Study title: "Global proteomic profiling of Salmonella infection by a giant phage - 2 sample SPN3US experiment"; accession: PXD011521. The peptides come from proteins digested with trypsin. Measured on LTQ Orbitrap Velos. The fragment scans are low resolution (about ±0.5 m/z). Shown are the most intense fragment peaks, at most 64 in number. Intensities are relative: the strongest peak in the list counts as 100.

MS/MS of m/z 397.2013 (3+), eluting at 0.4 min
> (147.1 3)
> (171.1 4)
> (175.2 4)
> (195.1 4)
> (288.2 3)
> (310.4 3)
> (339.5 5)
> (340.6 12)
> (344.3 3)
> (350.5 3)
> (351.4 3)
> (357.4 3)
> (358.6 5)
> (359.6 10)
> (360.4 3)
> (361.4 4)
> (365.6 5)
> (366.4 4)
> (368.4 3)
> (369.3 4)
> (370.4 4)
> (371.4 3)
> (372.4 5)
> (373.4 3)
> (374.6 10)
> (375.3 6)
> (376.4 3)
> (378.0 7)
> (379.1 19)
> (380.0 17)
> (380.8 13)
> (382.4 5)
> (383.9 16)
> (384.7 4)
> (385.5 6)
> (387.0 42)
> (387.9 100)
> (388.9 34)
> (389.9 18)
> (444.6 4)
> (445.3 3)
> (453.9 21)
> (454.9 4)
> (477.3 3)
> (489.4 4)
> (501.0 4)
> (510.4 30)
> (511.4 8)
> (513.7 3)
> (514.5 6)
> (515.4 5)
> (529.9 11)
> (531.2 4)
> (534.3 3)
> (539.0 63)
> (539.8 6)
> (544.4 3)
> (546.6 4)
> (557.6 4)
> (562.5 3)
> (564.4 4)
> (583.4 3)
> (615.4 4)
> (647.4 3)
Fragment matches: 175.2 -> y1 +R; 477.3 -> y5; 453.9 -> y8++ +YEH; 510.4 -> y9++ +I; 340.6 -> y9+++; 539.0 -> y10++ +G; 359.6 -> y10+++; 171.1 -> b2 +IG; 529.9 -> y10-H2O++
Best hit: IGIYEHSSAGR 98%
PTMs: none
Molecular formula: C51H80N16O17
Theoretical neutral mass: 1188.5887 Da
Share of listed intensity explained: 26%
Backbone bonds with an ion: 5 of 10
Precursor neutral mass: 1188.582 Da
Order not shown by the fragments: Y4-H6, S7-G10